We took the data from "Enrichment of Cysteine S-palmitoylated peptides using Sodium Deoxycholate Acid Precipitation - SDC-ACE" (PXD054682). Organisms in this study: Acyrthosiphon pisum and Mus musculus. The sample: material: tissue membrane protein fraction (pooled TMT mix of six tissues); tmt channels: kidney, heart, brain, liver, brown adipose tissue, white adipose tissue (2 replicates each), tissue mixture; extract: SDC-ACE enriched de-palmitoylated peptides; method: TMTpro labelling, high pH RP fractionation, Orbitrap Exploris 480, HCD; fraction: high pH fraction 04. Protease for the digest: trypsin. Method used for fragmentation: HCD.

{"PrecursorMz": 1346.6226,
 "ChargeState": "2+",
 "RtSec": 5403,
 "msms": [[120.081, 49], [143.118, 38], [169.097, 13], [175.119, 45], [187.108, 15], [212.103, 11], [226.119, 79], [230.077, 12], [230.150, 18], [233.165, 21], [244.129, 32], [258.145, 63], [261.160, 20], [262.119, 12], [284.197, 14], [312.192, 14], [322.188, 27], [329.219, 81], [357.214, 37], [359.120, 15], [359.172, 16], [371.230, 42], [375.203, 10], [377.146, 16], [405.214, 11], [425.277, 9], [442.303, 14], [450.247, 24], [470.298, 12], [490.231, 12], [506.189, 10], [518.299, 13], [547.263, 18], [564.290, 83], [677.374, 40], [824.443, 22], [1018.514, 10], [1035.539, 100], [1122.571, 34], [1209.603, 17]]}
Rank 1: VSGILFNDEMDDFSSPNFINQFR
Reliability: confident
Runners-up: none
Calculated monoisotopic mass: 2691.2275 Da; Error: +1.2 ppm; Cleavages seen: 13 of 22; From protein: Glutathione hydrolase 1 proenzyme (Ggt1, Q60928); Organism: Mus musculus; Residues whose order the peaks leave open: V1-S2, F6-F13, P16-N17
Peak labels: Imm-F 120.081; b2-18 169.097; y1 175.119; b2 187.108; int PN 212.103; b3-18 226.119; int ND 230.077; int LF-28 233.165; b3 244.129; int SGI 258.145; int LF 261.160; int FN 262.119; int GIL 284.197; y2 322.188; a4 329.219; b4 357.214; int NDE 359.120; int PNF 359.172; int SGIL 371.230; int LFN 375.203; int FND 377.146; a5 442.303; y3 450.247; b5 470.298; int LFND 490.231; int FNDE 506.189; y4-17 547.263; y4 564.290; y5 677.374; y6 824.443; y8-17 1018.514; y8 1035.539; y9 1122.571; y10 1209.603